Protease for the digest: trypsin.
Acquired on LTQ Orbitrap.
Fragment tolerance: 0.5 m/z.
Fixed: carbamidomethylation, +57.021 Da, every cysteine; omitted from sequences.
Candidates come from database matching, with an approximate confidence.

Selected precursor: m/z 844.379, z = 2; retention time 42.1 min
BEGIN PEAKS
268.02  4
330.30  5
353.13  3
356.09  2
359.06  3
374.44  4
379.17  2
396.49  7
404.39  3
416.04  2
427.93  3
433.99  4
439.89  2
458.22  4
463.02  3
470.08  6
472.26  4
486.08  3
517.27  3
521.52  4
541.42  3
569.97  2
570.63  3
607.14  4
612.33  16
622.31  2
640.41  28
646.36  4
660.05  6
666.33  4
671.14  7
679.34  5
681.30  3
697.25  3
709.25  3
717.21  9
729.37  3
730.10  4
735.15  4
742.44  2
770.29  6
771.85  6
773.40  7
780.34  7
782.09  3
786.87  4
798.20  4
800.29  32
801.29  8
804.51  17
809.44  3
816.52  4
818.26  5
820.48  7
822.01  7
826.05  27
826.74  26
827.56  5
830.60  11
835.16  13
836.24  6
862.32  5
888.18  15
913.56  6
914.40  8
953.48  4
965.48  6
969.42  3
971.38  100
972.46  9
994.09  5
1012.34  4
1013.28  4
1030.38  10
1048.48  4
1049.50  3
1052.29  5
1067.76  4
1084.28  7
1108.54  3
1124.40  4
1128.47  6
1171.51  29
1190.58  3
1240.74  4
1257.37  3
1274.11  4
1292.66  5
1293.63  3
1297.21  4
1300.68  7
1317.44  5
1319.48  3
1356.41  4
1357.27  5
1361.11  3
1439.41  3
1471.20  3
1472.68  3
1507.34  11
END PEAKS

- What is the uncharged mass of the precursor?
  The neutral mass is 1686.743 Da, from (m/z − 1.00728) × 2.

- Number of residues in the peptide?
  A total of 16 residues.

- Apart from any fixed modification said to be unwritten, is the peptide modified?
  Affirmative: a heavy SILAC label on R16.

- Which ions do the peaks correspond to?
  379.17 -> y3-NH3; 517.27 -> b6; 622.31 -> y5-H2O; 640.41 -> y5; 717.21 -> b8; 800.29 -> y6; 801.29 -> y6 iso1; 835.16 -> precursor-H2O²⁺; 888.18 -> b10; 914.40 -> y7; 971.38 -> y8; 972.46 -> y8 iso1; 1030.38 -> b11-H2O; 1048.48 -> b11; 1049.50 -> b11 iso1; 1171.51 -> y10; 1300.68 -> y11; 1472.68 -> y13; 1507.34 -> b15

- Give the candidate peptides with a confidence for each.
  AGSDGESIGNCPFSQR[Label:13C(6)]
Confidence: 99%